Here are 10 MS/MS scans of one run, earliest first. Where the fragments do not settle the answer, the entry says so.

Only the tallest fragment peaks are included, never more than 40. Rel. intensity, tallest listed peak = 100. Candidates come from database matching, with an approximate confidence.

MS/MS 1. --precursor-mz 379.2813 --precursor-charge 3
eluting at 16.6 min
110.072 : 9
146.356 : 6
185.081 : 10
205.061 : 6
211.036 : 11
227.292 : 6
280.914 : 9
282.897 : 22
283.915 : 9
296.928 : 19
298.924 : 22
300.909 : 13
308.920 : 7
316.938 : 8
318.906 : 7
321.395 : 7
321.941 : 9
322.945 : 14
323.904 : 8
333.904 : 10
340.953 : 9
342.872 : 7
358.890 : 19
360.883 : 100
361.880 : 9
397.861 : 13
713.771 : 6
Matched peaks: none made
First choice: none found

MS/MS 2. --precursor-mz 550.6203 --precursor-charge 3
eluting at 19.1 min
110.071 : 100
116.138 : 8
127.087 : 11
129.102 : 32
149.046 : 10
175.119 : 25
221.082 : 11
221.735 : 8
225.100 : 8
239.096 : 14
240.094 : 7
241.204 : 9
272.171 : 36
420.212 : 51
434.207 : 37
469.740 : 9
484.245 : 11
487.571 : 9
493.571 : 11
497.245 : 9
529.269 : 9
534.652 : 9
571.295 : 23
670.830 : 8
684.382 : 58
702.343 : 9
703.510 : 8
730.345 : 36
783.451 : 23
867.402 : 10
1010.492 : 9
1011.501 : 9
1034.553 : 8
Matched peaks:
175.12 → y1 +R
571.30 → y5
684.38 → y6 +L
783.45 → y7 +V
730.35 → b7
867.40 → b8 +H
434.21 → b8 2+
497.25 → y4-NH3
110.07 → immonium H
First choice: ADRTQTGHVLGNPQR
Assignment confidence: 0.90
Alternatives: nothing close
Modifications: none | Protein: E3 ubiquitin-protein ligase RNF213 (RNF213, Q63HN8) | Protein positions: 4550-4564 | Organism: Homo sapiens

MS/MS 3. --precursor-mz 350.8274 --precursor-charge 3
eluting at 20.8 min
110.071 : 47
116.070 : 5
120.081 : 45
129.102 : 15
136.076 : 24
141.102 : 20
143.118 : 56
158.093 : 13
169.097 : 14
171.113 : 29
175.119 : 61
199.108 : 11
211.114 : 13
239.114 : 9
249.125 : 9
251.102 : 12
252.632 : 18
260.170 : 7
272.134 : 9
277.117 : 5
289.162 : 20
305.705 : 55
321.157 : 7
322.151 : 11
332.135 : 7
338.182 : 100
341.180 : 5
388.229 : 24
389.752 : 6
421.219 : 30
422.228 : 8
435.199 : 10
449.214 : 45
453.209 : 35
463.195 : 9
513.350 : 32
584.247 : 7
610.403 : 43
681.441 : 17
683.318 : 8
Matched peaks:
175.12 → y1 +R
338.18 → y2 +Y
453.21 → y3 +D
584.25 → y4 +M
683.32 → y5 +V
158.09 → y1-NH3
321.16 → y2-NH3
435.20 → y3-H2O
449.21 → b4-H2O
110.07 → immonium H
136.08 → immonium Y
First choice: ETHVMDYR
Assignment confidence: 0.95
Alternatives: nothing close
Modifications: none | Protein: Proteasome activator complex subunit 2 (PSME2, Q9UL46) | Protein positions: 181-188 | Organism: Homo sapiens

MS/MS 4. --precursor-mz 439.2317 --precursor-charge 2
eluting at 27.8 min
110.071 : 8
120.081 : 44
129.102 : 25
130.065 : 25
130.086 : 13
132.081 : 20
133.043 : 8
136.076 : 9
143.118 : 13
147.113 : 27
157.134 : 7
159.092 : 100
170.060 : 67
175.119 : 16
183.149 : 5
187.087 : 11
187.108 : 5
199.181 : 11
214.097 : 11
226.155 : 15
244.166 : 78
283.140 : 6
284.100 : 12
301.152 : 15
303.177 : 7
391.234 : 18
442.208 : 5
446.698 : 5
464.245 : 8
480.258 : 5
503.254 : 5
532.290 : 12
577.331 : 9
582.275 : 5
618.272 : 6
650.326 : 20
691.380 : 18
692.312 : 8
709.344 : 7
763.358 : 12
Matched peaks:
147.11 → y1 +K
244.17 → y2 +P
391.23 → y3 +F
577.33 → y5 +SV
691.38 → y6 +N
129.10 → y1-H2O
130.09 → y1-NH3
226.16 → y2-H2O
284.10 → b2-NH3
187.11 → int SV
283.14 → int NSV-H2O
301.15 → int NSV
120.08 → immonium F
159.09 → immonium W
First choice: WNSVFPK
Assignment confidence: 0.90
Alternatives: nothing close
Modifications: none

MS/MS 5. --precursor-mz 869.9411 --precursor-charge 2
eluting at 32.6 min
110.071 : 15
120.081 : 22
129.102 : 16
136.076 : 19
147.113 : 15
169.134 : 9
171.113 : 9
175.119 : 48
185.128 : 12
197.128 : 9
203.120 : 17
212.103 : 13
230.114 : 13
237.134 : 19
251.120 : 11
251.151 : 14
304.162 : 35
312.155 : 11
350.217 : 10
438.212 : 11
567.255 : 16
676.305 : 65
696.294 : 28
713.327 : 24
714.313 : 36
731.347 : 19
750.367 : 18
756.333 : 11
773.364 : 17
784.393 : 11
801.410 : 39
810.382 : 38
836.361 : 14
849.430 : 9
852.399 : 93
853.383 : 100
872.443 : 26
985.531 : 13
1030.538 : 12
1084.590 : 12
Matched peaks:
147.11 → y1 +K
801.41 → y8
872.44 → y9 +A
985.53 → y10 +L
1084.59 → y11 +V
129.10 → y1-H2O
849.43 → b7-H2O
251.12 → a2
120.08 → immonium F
First choice: FMQTFVLAPEGSVANK
Assignment confidence: 0.85
Alternatives: nothing close
Modifications: none | Protein: Ras GTPase-activating protein-binding protein 1 (G3BP1, Q13283) | Protein positions: 108-123 | Organism: Homo sapiens

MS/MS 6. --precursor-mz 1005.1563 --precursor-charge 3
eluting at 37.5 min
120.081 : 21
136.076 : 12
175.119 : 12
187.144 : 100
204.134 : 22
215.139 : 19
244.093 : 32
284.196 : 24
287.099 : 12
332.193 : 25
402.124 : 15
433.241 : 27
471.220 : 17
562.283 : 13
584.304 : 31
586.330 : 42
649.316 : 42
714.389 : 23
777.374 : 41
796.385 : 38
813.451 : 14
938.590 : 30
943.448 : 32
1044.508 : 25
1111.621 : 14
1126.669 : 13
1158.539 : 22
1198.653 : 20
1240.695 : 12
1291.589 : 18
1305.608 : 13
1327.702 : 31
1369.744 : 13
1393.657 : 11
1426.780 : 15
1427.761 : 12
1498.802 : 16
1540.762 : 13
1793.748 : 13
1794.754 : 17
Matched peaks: none made
First choice: unknown

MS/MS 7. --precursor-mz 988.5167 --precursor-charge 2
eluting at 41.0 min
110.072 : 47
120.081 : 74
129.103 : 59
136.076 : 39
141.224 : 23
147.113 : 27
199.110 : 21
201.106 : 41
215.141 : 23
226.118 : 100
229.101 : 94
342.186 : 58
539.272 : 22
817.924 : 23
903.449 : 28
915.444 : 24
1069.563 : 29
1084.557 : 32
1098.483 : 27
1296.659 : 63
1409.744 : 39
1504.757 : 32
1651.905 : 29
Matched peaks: none made
First choice: no reliable match

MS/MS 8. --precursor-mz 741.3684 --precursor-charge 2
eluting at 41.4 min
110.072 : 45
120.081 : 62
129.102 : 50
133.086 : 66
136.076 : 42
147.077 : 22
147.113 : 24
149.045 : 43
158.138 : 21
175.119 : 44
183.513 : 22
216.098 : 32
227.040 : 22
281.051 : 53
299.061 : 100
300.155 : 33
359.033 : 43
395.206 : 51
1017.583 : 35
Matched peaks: none made
First choice: no reliable match

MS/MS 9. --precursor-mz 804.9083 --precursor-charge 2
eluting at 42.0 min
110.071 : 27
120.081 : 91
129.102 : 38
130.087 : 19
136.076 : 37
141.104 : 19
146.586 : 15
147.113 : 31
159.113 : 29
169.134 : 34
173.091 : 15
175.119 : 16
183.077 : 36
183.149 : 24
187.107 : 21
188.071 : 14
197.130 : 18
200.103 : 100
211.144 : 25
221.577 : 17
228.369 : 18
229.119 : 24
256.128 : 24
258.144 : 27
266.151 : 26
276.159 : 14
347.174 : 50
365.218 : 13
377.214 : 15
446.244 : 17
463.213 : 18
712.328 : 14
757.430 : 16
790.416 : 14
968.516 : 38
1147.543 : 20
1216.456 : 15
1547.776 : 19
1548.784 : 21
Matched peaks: none made
First choice: not identified

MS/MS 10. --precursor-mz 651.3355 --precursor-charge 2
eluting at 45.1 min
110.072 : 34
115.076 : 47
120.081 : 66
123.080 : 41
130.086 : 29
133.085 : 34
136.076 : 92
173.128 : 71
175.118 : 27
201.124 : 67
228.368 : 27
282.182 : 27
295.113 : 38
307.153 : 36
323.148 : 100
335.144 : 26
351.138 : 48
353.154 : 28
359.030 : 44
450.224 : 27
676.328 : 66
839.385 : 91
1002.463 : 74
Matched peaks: none made
First choice: no reliable match

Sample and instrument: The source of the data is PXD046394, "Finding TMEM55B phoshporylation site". Sample origin: Homo sapiens. Sample details: strain: U2OS; material: cells; genotype: TMEM55B wild type-GFP expression (adenovirus); extract: GFP pull-down, gel band, chymotrypsin digest. Fragmentation was carried out by HCD, with Orbitrap Fusion Lumos as the instrument.